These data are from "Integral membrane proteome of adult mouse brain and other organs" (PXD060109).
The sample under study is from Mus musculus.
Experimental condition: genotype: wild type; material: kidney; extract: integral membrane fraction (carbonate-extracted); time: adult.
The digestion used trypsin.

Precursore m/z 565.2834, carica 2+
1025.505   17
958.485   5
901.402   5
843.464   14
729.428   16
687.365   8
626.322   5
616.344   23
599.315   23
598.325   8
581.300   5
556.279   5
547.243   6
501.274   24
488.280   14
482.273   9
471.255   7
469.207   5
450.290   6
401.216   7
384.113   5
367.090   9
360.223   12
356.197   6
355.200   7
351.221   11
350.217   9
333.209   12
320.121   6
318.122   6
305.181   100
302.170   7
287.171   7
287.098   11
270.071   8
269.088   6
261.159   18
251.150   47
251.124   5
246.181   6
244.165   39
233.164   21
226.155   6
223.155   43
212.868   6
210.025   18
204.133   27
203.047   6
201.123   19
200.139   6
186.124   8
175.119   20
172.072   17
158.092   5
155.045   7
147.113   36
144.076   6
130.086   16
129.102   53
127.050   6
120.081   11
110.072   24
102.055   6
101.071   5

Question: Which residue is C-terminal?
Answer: K (lysine).

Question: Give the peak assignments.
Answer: y1 (147.113), y2 (246.181), y3 (360.223), y4 (488.280), y5 (616.344), y6 (729.428), y7 (843.464), y8 (958.485), b2 (172.072), b3 (287.098), y1-18 (129.102), y1-17 (130.086), y4-17 (471.255), y5-17 (599.315), b2-17 (155.045), b3-18 (269.088), b3-17 (270.071), b4-17 (384.113), a2 (144.076), prec-18^2+ (556.279), immonium Q (101.071)

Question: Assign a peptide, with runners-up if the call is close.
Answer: NGDNIQQNVK, secure

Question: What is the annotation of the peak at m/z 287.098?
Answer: The signal at m/z 287.098 corresponds to b3, namely the first 3 residues (NGD), charge 1+.

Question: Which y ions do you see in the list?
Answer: y1, y2, y3, y4, y5, y6, y7 and y8.

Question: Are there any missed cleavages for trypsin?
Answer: Missed sites: 0.

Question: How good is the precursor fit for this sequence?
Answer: m/z calculated: 565.2835. Resulting error: -0.1 ppm.